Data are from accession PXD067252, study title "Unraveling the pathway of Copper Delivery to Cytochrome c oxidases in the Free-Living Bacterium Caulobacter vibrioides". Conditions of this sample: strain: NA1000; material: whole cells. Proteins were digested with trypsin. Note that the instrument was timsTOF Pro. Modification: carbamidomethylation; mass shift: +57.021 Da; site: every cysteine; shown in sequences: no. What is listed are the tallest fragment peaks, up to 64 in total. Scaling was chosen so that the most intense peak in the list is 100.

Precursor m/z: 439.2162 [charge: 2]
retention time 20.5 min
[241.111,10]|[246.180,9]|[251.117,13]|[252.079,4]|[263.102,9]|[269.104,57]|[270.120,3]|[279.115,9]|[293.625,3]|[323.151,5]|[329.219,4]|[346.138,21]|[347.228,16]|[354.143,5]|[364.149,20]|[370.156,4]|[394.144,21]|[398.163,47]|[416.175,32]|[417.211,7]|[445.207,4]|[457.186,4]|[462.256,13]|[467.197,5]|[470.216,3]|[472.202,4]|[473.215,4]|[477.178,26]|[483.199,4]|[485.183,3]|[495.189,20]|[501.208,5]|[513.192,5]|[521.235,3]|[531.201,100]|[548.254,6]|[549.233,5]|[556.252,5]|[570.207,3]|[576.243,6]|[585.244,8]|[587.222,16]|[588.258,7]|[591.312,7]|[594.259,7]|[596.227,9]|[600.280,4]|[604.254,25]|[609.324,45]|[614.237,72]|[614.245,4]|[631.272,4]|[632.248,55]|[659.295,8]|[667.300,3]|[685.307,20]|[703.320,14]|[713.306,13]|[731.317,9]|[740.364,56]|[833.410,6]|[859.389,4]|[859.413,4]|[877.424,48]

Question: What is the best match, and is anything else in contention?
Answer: HMFDTVK - 0.99

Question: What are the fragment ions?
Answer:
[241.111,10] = a2|[246.180,9] = y2|[251.117,13] = ?|[252.079,4] = ?|[263.102,9] = int(FD)|[269.104,57] = b2|[270.120,3] = ?|[279.115,9] = int(MF)|[293.625,3] = ?|[323.151,5] = ?|[329.219,4] = y3-H2O|[346.138,21] = int(FDT-H2O)|[347.228,16] = y3|[354.143,5] = ?|[364.149,20] = int(FDT)|[370.156,4] = ?|[394.144,21] = int(MFD)|[398.163,47] = b3-H2O|[416.175,32] = b3|[417.211,7] = ?|[445.207,4] = ?|[457.186,4] = ?|[462.256,13] = y4|[467.197,5] = ?|[470.216,3] = ?|[472.202,4] = ?|[473.215,4] = ?|[477.178,26] = ?|[483.199,4] = ?|[485.183,3] = ?|[495.189,20] = int(MFDT)|[501.208,5] = ?|[513.192,5] = b4-H2O|[521.235,3] = ?|[531.201,100] = b4|[548.254,6] = ?|[549.233,5] = ?|[556.252,5] = ?|[570.207,3] = ?|[576.243,6] = ?|[585.244,8] = ?|[587.222,16] = ?|[588.258,7] = ?|[591.312,7] = y5-H2O|[594.259,7] = ?|[596.227,9] = ?|[600.280,4] = ?|[604.254,25] = a5|[609.324,45] = y5|[614.237,72] = b5-H2O|[614.245,4] = ?|[631.272,4] = ?|[632.248,55] = b5|[659.295,8] = ?|[667.300,3] = ?|[685.307,20] = ?|[703.320,14] = a6|[713.306,13] = b6-H2O|[731.317,9] = b6|[740.364,56] = y6|[833.410,6] = ?|[859.389,4] = ?|[859.413,4] = ?|[877.424,48] = prec